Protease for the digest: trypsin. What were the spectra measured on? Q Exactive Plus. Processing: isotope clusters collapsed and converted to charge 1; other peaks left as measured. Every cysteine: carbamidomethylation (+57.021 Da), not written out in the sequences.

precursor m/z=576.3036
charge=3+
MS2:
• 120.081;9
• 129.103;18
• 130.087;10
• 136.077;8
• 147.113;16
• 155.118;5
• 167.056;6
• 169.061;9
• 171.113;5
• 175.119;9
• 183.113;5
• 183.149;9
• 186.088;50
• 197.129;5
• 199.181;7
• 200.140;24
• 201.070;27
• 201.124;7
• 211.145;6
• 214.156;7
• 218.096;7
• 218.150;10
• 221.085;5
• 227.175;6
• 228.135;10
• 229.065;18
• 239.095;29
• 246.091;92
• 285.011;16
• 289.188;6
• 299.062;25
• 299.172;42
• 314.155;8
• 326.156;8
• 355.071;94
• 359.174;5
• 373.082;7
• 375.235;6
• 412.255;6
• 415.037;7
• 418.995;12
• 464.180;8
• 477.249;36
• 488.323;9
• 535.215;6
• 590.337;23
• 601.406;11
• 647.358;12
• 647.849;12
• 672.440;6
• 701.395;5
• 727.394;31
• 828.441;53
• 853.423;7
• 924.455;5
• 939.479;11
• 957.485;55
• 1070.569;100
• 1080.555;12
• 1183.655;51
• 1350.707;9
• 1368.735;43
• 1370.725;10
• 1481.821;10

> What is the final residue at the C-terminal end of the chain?
Lysine, symbol K.

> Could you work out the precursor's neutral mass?
It is 1725.889 Da, since (m/z − 1.00728) × 3 gives that value.

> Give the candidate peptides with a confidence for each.
  MNIGQILETHLGMAAK (near certain)

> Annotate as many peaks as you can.
147.113 (y1) | 218.150 (y2) | 289.188 (y3) | 477.249 (y5) | 590.337 (y6) | 727.394 (y7) | 828.441 (y8) | 957.485 (y9) | 1070.569 (y10) | 1183.655 (y11) | 1368.735 (y13) | 1481.821 (y14) | 246.091 (b2) | 359.174 (b3) | 129.103 (y1-H2O) | 130.087 (y1-NH3) | 200.140 (y2-H2O) | 201.124 (y2-NH3) | 939.479 (y9-H2O) | 647.358 (y12-H2O++) | 647.849 (y12-NH3++) | 229.065 (b2-NH3) | 218.096 (a2) | 171.113 (internal-IG) | 186.088 (internal-GQ) | 199.181 (internal-IL-CO) | 227.175 (internal-IL) | 228.135 (internal-NI) | 299.172 (internal-IGQ) | 412.255 (internal-IGQI)

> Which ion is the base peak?
m/z: 1070.569 | Ion: y10 | Description: the last 10 residues (LETHLGMAAK), charge 1+